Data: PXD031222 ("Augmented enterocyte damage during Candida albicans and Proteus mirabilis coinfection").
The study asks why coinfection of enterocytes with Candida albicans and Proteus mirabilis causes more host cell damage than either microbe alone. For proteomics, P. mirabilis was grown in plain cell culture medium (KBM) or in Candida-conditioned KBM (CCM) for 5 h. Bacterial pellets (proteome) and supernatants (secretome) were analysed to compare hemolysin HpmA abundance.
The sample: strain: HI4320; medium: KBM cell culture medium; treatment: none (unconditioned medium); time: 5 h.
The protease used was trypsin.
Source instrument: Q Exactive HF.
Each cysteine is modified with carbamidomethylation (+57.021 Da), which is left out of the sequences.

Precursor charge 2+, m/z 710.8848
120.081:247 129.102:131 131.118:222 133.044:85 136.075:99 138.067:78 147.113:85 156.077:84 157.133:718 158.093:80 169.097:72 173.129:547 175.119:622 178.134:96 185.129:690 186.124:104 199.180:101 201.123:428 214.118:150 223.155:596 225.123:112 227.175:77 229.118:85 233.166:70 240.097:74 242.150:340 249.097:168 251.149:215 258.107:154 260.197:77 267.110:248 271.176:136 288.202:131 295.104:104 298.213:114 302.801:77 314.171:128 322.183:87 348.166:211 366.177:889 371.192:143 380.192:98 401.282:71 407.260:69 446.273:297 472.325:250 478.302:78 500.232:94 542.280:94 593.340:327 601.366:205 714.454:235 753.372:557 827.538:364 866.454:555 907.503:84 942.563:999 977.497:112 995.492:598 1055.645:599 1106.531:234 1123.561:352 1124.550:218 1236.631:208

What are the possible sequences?
- ALLQELCFGTLR (confidence 99%)

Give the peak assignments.
mz,ion
175.12,y1
288.20,y2
446.27,y4
593.34,y5
753.37,y6
866.45,y7
995.49,y8
1123.56,y9
1236.63,y10
185.13,b2
298.21,b3
158.09,y1-NH3
271.18,y2-NH3
977.50,y8-H2O
1106.53,y9-NH3
157.13,a2
371.19,int LQE
120.08,imm F
133.04,imm C(cam)
Probably co-isolated: VEHIDLLEAIIR (2+), giving b2 229.12, b3 366.18, y4 472.33, y5 601.37, y6 714.45, y7 827.54, y8 942.56, y9 1055.65